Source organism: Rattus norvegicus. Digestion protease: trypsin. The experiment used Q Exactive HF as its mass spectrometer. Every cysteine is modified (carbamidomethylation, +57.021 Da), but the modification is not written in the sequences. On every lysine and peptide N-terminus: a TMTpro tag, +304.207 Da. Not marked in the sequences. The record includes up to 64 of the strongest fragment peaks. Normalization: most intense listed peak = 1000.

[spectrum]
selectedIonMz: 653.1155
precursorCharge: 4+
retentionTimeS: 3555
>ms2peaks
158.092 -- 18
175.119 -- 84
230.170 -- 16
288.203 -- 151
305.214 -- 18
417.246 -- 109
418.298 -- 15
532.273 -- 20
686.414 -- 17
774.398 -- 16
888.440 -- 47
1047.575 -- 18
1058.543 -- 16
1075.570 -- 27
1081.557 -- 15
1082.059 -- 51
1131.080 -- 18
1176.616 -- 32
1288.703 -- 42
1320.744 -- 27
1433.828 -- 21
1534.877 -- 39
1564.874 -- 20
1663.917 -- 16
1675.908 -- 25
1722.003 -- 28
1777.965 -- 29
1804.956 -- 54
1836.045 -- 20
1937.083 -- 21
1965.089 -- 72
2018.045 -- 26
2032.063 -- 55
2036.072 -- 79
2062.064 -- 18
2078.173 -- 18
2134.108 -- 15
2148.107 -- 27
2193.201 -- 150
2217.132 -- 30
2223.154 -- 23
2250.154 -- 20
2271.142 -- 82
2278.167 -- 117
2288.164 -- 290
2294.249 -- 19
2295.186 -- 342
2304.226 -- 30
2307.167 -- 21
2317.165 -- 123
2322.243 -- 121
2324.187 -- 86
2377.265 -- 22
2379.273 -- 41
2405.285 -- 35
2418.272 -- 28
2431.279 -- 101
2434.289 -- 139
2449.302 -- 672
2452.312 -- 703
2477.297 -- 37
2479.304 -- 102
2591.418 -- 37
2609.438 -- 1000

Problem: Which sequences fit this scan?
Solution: LREENETLKNEIDELR, confident

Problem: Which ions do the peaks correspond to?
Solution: 175.12: y1; 288.20: y2; 417.25: y3; 532.27: y4; 774.40: y6; 888.44: y7; 1320.74: y8; 1433.83: y9; 1534.88: y10; 1663.92: y11; 1777.97: y12; 418.30: b1; 1075.57: b6; 1176.62: b7; 1722.00: b9; 1836.05: b10; 1965.09: b11; 2078.17: b12; 2193.20: b13; 2322.24: b14; 158.09: y1-NH3; 2018.05: y14-H2O; 686.41: b3-NH3; 1058.54: b6-NH3; 2304.23: b14-H2O; 1047.58: a6; 1937.08: a11; 2294.25: a14; 2609.44: parent; 305.21: intact tag

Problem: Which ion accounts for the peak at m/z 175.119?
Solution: The peak at m/z 175.119 is y1: the last residue (R), charge 1+.

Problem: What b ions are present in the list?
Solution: b1, b6, b7, b9, b10, b11, b12, b13 and b14.

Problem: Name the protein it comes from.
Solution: MTCL family member 3 (Mtcl3, A0ABK0L8H3), residues 356 to 371.